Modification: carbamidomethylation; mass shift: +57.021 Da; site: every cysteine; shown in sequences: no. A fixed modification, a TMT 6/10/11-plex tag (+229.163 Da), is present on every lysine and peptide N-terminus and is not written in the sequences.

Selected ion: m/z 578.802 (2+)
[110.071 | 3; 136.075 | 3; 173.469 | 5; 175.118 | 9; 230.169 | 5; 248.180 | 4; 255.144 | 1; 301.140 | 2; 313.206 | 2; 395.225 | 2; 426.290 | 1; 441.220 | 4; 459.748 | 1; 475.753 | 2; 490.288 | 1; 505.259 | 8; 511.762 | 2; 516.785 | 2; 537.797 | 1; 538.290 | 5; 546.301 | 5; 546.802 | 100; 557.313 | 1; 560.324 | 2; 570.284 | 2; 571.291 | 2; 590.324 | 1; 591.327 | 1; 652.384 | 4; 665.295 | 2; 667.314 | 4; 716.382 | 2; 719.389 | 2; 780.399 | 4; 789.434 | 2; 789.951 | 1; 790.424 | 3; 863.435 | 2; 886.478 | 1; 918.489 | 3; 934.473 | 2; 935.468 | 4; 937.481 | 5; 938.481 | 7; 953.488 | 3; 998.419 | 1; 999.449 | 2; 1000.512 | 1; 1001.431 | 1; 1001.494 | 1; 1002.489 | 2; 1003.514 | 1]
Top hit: M(ox)LPEHER - 90%
PTMs: oxidation on M1
Calculated mass: 1155.5909 Da
Explained intensity: 59%
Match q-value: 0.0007
Residues whose order the peaks leave open: P3-E4, H5-E6
Fragment annotation: 546.802 -> precursor-CH4SO^2+, 175.118 -> y1, 230.169 -> tag ion, 667.314 -> y5, 652.384 -> b4-CH4SO, 441.220 -> y3, 780.399 -> y6, 918.489 -> b6-CH4SO, 110.071 -> imm H, 570.284 -> precursor-NH3^2+, 716.382 -> b4, 426.290 -> b2-CH4SO, 490.288 -> b2

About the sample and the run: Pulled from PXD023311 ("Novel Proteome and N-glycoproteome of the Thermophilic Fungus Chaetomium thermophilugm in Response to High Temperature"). Species of origin: Thermochaetoides thermophila. Experimental condition: strain: CGMCC 3.17990; material: mycelium; medium: CCM medium; time: 3 days growth; temperature: 30, 50 and 55 °C mixed in one TMT set; fraction: 5. Protease for the digest: trypsin. The measurements used Q Exactive Plus as the mass spectrometer and HCD for fragmentation.